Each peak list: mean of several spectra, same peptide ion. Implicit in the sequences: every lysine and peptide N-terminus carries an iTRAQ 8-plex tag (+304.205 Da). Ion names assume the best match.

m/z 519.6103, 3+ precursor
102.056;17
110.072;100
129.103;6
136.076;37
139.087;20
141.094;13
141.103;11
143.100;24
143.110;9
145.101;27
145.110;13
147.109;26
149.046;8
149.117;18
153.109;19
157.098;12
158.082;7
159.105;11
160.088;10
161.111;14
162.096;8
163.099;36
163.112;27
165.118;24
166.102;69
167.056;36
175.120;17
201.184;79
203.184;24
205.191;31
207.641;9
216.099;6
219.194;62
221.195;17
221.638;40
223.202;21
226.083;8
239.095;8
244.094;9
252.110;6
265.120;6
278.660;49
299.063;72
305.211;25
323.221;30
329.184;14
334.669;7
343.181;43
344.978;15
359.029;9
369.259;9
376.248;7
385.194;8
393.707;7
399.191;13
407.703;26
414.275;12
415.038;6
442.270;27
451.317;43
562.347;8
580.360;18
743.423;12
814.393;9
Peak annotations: y_1 451.317, y_2 580.360, y_3 743.423, b_1 442.270, b_1(2+) 221.638, b_2(2+) 278.660, b_3(2+) 343.181, b_4 814.393, b_4(2+) 407.703, y_2-18 562.347, b_3-17(2+) 334.669, b_4-17(2+) 399.191, a_1 414.275, immonium E 102.056, immonium H 110.072, immonium Y 136.076, cleaved tag 305.211
Possible peptides:
- HNEEYEK | high
PTMs: only the fixed ones
Monoisotopic mass: 1555.8092 Da
Share of listed intensity explained: 34%
Cleavages seen: 6 of 6
Source protein: Soluble pyridine nucleotide transhydrogenase (sthA, P27306)

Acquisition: The sample was prepared from Escherichia coli. Fragmentation by HCD.